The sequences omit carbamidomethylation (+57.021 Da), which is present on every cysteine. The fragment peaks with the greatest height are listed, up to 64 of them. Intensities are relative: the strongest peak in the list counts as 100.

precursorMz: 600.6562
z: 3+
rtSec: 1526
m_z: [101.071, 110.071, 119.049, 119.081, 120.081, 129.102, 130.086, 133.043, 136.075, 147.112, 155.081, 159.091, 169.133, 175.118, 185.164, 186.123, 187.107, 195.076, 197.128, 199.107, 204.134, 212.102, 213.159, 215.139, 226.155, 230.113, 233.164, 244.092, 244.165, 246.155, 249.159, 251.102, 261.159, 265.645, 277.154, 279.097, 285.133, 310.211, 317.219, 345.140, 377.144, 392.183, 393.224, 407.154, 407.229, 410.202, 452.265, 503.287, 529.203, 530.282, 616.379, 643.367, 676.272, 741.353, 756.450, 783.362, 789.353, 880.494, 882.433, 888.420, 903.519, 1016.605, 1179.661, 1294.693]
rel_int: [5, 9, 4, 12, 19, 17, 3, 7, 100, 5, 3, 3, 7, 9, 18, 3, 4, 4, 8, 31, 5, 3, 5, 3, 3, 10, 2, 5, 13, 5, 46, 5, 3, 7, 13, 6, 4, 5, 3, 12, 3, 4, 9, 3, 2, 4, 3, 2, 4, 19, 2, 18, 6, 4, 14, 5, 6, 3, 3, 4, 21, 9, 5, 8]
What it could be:
#1 YLTQDYLFLLHFAR	90%
Mods: none; Formula: C88H126N20O21; Precursor error: +3.4 ppm; Bond coverage: 11 of 13; Stretches of unproven order: Y1-L2, T3-Q4
Ions assigned:
136.075  Y immonium
249.159  a2
903.519  y7
530.282  y4
120.081  F immonium
643.367  y5
756.450  y6
277.154  b2
345.140  int(TQD)
230.113  int(TQ)
1016.605  y8
175.118  y1
393.224  y3
110.071  H immonium
1294.693  y10
197.128  int(LT-H2O)
265.645  y4(2+)
279.097  int(DY)
101.071  Q immonium
251.102  int(DY-CO)
246.155  y2
1179.661  y9
244.092  int(QD)
285.133  int(HF)
392.183  int(DYL)
261.159  int(LF)
407.154  int(QDY)
452.265  y7(2+)
212.102  int(TQ-H2O)
215.139  int(LT)
233.164  int(LF-CO)

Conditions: Peptides were produced with trypsin as the protease. Fragmentation was carried out by HCD, with Q Exactive HF as the instrument.